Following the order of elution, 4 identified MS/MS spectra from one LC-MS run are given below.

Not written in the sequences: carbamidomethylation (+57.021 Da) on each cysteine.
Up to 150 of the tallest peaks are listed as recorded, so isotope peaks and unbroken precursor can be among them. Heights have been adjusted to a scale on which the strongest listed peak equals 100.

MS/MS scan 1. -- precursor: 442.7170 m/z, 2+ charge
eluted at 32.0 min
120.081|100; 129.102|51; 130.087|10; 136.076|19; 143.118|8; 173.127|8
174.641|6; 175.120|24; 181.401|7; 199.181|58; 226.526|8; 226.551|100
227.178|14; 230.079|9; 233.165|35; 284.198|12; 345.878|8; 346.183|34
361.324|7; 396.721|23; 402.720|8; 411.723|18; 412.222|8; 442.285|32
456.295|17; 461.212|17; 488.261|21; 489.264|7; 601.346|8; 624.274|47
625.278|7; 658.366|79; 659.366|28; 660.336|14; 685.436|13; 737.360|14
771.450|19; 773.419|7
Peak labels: 120.081 immonium F; 624.274 y(5)+; 233.165 a(2)+; 346.183 y(3)+; 175.120 y(1)+; 136.076 immonium Y; 461.212 y(4)+; 737.360 y(6)+; 625.278 y(5)+ isotope
Candidate peptides:
* FLYDGNR - 0.99
Theoretical neutral mass: 883.4188 Da | Mass error: +0.7 ppm | Backbone bonds with an ion: 5 of 6

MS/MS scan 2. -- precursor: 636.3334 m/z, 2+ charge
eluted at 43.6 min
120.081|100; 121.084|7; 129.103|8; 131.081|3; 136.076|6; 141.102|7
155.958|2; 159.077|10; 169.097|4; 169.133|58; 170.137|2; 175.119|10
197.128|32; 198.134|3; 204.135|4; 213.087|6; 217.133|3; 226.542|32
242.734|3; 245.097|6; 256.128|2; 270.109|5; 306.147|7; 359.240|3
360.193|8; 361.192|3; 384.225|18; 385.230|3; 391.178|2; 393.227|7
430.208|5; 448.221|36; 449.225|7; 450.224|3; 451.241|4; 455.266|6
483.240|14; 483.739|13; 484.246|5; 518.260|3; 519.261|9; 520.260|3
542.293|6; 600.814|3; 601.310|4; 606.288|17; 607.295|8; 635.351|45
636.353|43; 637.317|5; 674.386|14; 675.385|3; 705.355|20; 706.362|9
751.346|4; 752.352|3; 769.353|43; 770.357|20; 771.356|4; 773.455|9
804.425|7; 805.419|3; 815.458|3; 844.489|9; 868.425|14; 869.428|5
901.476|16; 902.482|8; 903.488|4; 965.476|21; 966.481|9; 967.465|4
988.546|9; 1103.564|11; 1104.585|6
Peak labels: 674.386 y(6)+; 1103.564 y(11)+; 175.119 y(1)+; 773.455 y(7)+; 844.489 y(8)+; 988.546 y(10)+; 141.102 a(2)+; 169.097 b(2)+; 675.385 y(6)+ isotope; 359.240 y(3)+; 600.814 y(12)++; 256.128 a(3)+
Candidate peptides:
* APDGSAVTVDALR - 0.90
Theoretical neutral mass: 1270.6517 Da | Mass error: +0.4 ppm | Backbone bonds with an ion: 8 of 12
Probable second peptide in the scan: TGFPVYSAPM[+15.9949]GK, 2+, precursor 635.81. Ions: 159.077 b(2)+; 204.135 y(2)+; 306.147 b(3)+; 448.221 y(4)+; 519.261 y(5)+; 606.288 y(6)+; 769.353 y(7)+; 868.425 y(8)+; 965.476 y(9)+

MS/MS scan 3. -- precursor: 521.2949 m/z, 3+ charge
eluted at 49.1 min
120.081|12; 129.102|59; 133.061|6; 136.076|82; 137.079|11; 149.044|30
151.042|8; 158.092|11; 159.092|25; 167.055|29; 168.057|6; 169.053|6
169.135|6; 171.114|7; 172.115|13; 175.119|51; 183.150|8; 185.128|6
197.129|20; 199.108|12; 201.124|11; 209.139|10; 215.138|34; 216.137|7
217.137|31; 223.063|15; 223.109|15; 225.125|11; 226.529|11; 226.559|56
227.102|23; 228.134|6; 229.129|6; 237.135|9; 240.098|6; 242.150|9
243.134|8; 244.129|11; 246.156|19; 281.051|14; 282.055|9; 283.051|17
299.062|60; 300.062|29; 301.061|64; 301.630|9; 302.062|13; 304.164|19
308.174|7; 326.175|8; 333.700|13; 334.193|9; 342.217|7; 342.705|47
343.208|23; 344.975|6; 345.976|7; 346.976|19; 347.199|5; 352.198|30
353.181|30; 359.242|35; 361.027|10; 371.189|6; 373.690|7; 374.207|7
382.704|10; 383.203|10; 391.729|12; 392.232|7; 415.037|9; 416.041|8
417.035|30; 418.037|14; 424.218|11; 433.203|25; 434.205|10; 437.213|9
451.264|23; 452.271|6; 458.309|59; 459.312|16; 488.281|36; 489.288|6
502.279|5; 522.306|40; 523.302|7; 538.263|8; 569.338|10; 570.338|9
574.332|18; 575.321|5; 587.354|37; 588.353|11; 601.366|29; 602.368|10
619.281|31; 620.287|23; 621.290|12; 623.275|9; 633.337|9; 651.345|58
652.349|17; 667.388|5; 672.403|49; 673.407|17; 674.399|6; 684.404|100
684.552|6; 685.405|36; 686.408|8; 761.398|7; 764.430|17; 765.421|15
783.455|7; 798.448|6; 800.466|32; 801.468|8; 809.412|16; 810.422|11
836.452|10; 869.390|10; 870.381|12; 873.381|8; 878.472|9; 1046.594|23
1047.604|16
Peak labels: 684.404 y(6)+; 458.309 y(4)+; 651.345 b(6)+; 175.119 y(1)+; 342.705 y(6)++; 587.354 y(5)+; 685.405 y(6)+ isotope; 359.242 y(3)+; 215.138 b(2)+; 352.198 b(3)+; 343.208 y(6)++ isotope; 451.264 b(4)+; 197.129 b(2)-H2O+; 246.156 y(2)+; 652.349 b(6)+ isotope; 764.430 b(7)+; 459.312 y(4)+ isotope; 333.700 y(6)-H2O++; 158.092 y(1)-NH3+; 588.353 y(5)+ isotope; 569.338 y(5)-H2O+; 878.472 b(8)+; 633.337 b(6)-H2O+; 437.213 int HVAE; 326.175 b(6)++; 686.408 y(6)+ 2nd isotope; 342.217 y(3)-NH3+; 308.174 int HVA; 798.448 y(7)+; 229.129 y(2)-NH3+; 452.271 b(4)+ isotope
Candidate peptides:
* LTHVAEINPEVLAR - 0.99
Theoretical neutral mass: 1560.8624 Da | Mass error: +0.3 ppm | Backbone bonds with an ion: 11 of 13
Probable second peptide in the scan: ELQAIELAR, 2+, precursor 521.80. Ions: 243.134 b(2)+; 488.281 y(4)+; 601.366 y(5)+; 672.403 y(6)+; 800.466 y(7)+

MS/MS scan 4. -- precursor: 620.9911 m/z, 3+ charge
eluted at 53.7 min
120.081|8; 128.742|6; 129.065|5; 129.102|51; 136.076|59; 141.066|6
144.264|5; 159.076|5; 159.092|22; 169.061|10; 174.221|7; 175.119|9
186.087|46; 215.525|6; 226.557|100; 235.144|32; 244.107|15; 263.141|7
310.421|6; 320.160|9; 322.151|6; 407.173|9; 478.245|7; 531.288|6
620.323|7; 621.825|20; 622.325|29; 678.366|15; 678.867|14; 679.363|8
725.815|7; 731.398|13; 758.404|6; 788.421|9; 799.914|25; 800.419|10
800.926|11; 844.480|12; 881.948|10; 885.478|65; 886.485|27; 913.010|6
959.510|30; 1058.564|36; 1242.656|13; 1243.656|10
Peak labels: 885.478 y(9)+; 136.076 immonium Y; 235.144 a(2)+; 886.485 y(9)+ isotope; 799.914 y(16)++; 159.092 immonium W; 678.366 y(14)++; 678.867 y(14)++ isotope; 800.926 y(16)++ 2nd isotope; 800.419 y(16)++ isotope; 175.119 y(1)+; 788.421 y(8)+; 320.160 b(3)+; 407.173 int YGW; 679.363 y(14)++ 2nd isotope; 263.141 b(2)+; 531.288 y(5)+
Candidate peptides:
* VYGWIGGDKPSAVVEGAR - 0.90
Theoretical neutral mass: 1859.9530 Da | Mass error: -0.8 ppm | Backbone bonds with an ion: 7 of 17

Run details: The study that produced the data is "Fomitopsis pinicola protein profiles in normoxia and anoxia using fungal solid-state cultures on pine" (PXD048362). This sample is of Fomitopsis pinicola origin. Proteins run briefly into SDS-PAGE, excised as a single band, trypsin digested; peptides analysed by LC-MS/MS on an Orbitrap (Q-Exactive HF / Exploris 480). The proteins underwent trypsin digestion. Instrument | Orbitrap Exploris 480.